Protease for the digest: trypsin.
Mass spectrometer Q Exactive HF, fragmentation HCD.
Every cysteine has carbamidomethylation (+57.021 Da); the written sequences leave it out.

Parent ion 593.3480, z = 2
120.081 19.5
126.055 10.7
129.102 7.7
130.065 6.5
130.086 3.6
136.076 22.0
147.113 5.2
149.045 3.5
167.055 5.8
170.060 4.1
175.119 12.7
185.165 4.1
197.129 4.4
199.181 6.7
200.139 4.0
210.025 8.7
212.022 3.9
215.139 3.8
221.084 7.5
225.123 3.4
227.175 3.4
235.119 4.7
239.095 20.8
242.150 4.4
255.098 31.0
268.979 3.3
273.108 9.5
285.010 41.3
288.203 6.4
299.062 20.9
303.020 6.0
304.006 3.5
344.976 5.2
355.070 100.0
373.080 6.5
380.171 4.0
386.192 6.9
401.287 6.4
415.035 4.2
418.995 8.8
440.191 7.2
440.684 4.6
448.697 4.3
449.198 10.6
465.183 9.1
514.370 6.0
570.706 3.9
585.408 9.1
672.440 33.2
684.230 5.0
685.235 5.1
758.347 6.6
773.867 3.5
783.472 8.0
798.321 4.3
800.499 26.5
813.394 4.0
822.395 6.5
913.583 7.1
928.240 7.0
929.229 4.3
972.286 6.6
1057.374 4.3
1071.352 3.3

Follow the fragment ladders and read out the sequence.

Precursor record: m/z 593.3480 | charge 2+ | neutral mass 1184.681 Da.

From a start of water plus a proton (19.018), the y ions read from the C-terminal end:
y1 175.119: +156.101 = R
y2 288.203: +113.084 = L/I
y3 401.287: +113.084 = L/I
y4 514.370: +113.083 = L/I
y5 585.408: +71.038 = A
y6 672.440: +87.032 = S
y7 800.499: +128.059 = Q
y8 913.583: +113.084 = L/I
How far from the last y ion to MH+? 272.11 = a gap, not read here

Stepping through the b ions from the N-terminus, beginning from a proton (1.007):
b? 273.108: +272.101 = a gap, not read here
b? 386.192: +113.084 = L/I

Result: [272.101 Da]LQSALLLR, incomplete where a mass is shown. Any L could be I.

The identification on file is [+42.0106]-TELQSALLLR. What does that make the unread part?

272.101 = [+42.0106]-TE (calculated 272.101)
The peptide's calculated mass is 1184.676 Da.

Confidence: 0.99
Fragment ions: [(175.12, "y(1)"), (288.20, "y(2)"), (401.29, "y(3)"), (514.37, "y(4)"), (585.41, "y(5)"), (672.44, "y(6)"), (800.50, "y(7)"), (913.58, "y(8)"), (273.11, "b(2)"), (386.19, "b(3)"), (783.47, "y(7)-NH3"), (255.10, "b(2)-H2O")]